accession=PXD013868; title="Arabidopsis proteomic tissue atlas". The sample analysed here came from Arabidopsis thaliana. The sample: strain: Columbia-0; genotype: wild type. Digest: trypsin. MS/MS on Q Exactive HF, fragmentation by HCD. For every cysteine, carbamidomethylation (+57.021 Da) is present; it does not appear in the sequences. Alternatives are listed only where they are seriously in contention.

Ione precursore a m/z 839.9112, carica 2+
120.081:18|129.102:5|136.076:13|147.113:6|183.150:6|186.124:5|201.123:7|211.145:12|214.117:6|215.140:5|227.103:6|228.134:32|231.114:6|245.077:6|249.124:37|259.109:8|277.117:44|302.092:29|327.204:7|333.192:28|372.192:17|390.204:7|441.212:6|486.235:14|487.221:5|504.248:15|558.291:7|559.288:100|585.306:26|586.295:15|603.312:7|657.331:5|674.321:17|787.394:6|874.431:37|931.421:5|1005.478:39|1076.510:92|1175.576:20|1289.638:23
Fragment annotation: y1 147.113, y2 333.192, y4 559.288, y5 674.321, y6 787.394, y7 874.431, y8 1005.478, y9 1076.510, y10 1175.576, y11 1289.638, b2 277.117, b3 390.204, b4 504.248, b5 603.312, y1-H2O 129.102, b2-H2O 259.109, b3-H2O 372.192, b4-H2O 486.235, b4-NH3 487.221, b5-H2O 585.306, b5-NH3 586.295, b6-NH3 657.331, a2 249.124, int. NV-CO 186.124, int. SI 201.123, int. NV 214.117, int. PE 227.103, int. LN 228.134, int. LNV 327.204, Imm-F 120.081
Rank 1: EFLNVAMSIDPEWK (prob. 60%) or EFINVAMSIDPEWK (prob. 35%)
The I/L forms fit the peaks equally well.